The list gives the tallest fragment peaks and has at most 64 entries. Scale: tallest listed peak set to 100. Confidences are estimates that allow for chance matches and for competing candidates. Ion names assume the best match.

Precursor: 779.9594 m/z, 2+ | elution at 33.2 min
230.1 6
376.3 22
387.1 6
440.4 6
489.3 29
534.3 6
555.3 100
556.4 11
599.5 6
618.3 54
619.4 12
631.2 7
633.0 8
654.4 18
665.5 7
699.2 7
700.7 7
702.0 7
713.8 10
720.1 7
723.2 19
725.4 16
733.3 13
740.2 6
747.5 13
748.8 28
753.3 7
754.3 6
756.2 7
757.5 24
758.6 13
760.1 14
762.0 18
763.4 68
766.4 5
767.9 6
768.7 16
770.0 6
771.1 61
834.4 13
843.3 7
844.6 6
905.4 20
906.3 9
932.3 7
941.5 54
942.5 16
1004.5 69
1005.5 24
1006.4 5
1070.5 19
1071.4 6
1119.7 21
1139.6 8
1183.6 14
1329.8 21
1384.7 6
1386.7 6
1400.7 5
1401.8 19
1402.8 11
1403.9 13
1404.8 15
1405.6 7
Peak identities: 376.3 y1 +K(+229.16), 489.3 y2 +I, 618.3 y3 +E, 733.3 y4 +D, 834.4 y5 +T, 905.4 y6 +A, 1004.5 y7 +V, 1119.7 y8 +D, 440.4 b2 +(+229.16)-PI, 555.3 b3 +D, 654.4 b4 +V, 725.4 b5 +A, 941.5 b7 +TD, 1070.5 b8 +E, 1183.6 b9 +I, 771.1 parent-18^2, 556.4 b3 isotope, 619.4 y3 isotope, 906.3 y6 isotope, 942.5 b7 isotope, 1005.5 y7 isotope, 1071.4 b8 isotope
What it could be:
1) (+229.16)-PIDVATDEIK(+229.16) (confident, 99%)
Modified residues: a TMT 6/10/11-plex tag on the N-terminus and a TMT 6/10/11-plex tag on K10; Elemental formula: C64[13C]8H121N13[15N]2O22; Theoretical neutral mass: 1557.9020 Da; Precursor error: +1.5 ppm; Explained intensity: 56%; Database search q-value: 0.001; Residues the ladder does not order: P1-I2

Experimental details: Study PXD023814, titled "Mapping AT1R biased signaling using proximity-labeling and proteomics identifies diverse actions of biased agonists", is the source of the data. Species: Homo sapiens. Sample details: material: cells (streptavidin-enriched proximity-labeled proteins); genotype: doxycycline-inducible AT1R-APEX overexpression; extract: biotin-streptavidin enrichment; method: TMT multiplexed labeling, Orbitrap. The proteins underwent trypsin digestion. For these spectra the fragmentation method was CID. Fragment m/z values are accurate only to about 0.5.